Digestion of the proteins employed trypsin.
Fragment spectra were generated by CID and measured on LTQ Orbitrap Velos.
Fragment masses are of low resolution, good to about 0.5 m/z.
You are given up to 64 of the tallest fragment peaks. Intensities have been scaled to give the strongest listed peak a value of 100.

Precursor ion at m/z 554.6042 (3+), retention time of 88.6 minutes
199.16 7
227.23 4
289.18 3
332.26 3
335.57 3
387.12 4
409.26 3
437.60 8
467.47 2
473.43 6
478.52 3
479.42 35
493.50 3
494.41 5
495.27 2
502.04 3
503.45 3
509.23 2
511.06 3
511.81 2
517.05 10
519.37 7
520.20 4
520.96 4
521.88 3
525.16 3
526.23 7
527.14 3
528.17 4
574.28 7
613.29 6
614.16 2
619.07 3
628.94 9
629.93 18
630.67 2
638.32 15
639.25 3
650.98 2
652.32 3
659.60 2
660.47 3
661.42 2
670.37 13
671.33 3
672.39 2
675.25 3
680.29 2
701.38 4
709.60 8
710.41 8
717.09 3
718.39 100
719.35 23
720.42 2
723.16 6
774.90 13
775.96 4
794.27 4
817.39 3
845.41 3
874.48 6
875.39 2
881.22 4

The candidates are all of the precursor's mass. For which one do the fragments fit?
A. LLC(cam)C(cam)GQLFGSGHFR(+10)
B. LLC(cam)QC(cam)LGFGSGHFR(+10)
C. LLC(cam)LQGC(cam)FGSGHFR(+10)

LLC(cam)QC(cam)LGFGSGHFR(+10), listed as B.

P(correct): 99%
Matched peaks:
199.16 a2
227.23 b2
332.26 y2
387.12 b3
479.42 y12(3+)
517.05 y13(3+)
526.23 y4
527.14 y4 M+1
613.29 y5
614.16 y5 M+1
638.32 y11(2+)
670.37 y6
671.33 y6 M+1
675.25 b5
718.39 y12(2+)
774.90 y13(2+)
817.39 y7
845.41 b7
874.48 y8
875.39 y8 M+1